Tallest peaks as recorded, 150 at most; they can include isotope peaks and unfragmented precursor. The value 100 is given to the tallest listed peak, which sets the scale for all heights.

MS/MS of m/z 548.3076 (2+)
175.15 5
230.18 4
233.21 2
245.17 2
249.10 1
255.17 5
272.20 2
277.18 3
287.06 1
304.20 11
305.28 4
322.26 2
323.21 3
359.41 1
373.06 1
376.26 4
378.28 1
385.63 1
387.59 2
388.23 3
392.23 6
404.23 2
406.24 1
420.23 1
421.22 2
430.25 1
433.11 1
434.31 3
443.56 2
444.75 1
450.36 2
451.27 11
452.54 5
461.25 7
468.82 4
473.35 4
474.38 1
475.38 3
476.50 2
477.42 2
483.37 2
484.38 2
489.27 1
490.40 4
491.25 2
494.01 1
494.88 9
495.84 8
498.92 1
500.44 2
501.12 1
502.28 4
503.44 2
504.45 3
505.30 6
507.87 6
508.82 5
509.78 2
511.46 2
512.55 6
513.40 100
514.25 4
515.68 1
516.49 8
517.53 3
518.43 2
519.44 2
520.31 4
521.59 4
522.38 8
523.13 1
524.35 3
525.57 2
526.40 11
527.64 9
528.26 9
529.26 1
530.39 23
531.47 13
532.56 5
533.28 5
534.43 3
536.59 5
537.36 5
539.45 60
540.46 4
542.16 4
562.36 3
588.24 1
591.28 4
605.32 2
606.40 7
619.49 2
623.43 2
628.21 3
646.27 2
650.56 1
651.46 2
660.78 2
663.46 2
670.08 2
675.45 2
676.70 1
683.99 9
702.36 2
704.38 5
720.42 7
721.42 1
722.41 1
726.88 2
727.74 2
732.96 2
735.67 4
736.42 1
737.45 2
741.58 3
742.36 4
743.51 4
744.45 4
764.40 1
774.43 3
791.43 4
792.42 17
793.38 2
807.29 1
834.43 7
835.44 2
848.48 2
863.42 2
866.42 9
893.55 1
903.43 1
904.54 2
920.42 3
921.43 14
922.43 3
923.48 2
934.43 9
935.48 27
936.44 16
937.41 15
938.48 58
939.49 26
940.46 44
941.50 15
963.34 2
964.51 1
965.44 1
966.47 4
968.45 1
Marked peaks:
- y(1) +R, 175.15
- y(3) +NS, 376.26
- y(5) +TN, 591.28
- y(6) +L, 704.38
- b(1) +(+304.21)-S, 392.23
- b(2) +L, 505.30
- b(3) +T, 606.40
- b(4) +N, 720.42
- b(5) +N, 834.43
- b(6) +S, 921.43
- a(2), 477.42
- prec-H2O++, 539.45
- b(4) isotope, 721.42
- b(5) isotope, 835.44
- b(6) isotope, 922.43
ID: (+304.21)-SLTNNSR
Match probability: 0.90
Next best: none
Molecular formula: C38[13C]7H79N13[15N]2O16
Calculated mass: 1094.6005 Da
Error: +0.2 ppm
Explained intensity: 15%
Cleavages seen: 6 of 6
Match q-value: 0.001
Observed mass: 1094.601 Da

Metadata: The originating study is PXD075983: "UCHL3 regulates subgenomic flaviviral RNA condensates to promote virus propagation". Biological source: Homo sapiens. The proteins had been digested by trypsin. The instrument was Q Exactive HF, and the fragmentation method was CID. Fragment tolerance: 0.5 m/z.